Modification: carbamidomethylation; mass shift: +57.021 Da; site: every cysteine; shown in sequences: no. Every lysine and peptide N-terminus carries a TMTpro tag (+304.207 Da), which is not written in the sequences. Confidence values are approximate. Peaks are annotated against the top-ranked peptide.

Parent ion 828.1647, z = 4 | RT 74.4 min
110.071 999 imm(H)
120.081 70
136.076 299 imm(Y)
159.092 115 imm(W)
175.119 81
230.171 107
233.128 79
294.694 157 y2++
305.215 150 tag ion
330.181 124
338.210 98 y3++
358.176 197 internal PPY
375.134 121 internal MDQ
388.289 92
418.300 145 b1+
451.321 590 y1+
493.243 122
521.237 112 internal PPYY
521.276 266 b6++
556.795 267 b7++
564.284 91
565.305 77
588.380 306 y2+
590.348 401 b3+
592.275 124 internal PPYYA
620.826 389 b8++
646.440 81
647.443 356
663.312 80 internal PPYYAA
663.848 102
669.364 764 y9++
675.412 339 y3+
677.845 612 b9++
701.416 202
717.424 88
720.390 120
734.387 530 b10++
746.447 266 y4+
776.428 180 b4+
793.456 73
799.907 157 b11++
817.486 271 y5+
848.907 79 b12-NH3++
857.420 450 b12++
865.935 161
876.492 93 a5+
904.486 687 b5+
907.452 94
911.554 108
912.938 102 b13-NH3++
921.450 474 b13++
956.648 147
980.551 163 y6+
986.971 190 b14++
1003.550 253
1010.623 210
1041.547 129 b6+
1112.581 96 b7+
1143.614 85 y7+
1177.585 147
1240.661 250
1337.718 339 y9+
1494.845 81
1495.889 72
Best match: IGDWQHAQNIMDQMPPYYAASHK (prob. 0.99)
Mods: only the fixed ones
Chemical formula: C136[13C]14H223N35[15N]4O41S2
Mass error: -1.8 ppm
Share of listed intensity explained: 76%
Bond coverage: 20 of 22
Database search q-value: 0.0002
Protein's organism: Homo sapiens
Precursor neutral mass: 3308.630 Da

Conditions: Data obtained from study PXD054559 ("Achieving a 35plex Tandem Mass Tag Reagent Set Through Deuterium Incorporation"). The biological source of the sample is Homo sapiens. Conditions of this sample: material: cells. The enzyme used for digestion was trypsin. Dissociation method: HCD.